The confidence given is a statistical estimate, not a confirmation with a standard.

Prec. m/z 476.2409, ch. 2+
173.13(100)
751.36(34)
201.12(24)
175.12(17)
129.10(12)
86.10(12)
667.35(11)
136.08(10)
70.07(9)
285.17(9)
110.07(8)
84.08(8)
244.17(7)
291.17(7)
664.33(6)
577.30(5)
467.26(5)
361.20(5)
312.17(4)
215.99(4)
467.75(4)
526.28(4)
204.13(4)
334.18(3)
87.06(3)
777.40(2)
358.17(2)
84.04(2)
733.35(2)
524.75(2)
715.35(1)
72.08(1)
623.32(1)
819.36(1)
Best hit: SLSSTNASGK
Confidence: confident
Could also be: n/a
PTMs: none | Calculated mass: 950.4669 Da | Error: +0.4 ppm | Share of listed intensity explained: 66% | Cleavages seen: 5 of 9 | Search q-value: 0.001 | From protein: BCL-6 corepressor (Bcor, Q8CGN4) | Organism: Mus musculus
Explained peaks: 84.08 = imm K-NH3; 86.10 = imm L/I; 87.06 = imm N; 129.10 = y1-H2O; 173.13 = a2; 201.12 = b2; 204.13 = y2; 291.17 = y3; 577.30 = y6; 664.33 = y7; 733.35 = y8-H2O; 751.36 = y8
Probable co-eluting peptide: AGRPSGPPGR (2+), giving 175.12 = y1; 285.17 = b3; 526.28 = b6; 623.32 = b7; 667.35 = y7; 777.40 = b9

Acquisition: In terms of species, the sample is from Mus musculus. Sample conditions: material: nuclear extract; extract: GFP-trap immunoprecipitate. Cleavage enzyme: trypsin. Acquisition: HCD on Q Exactive HF-X.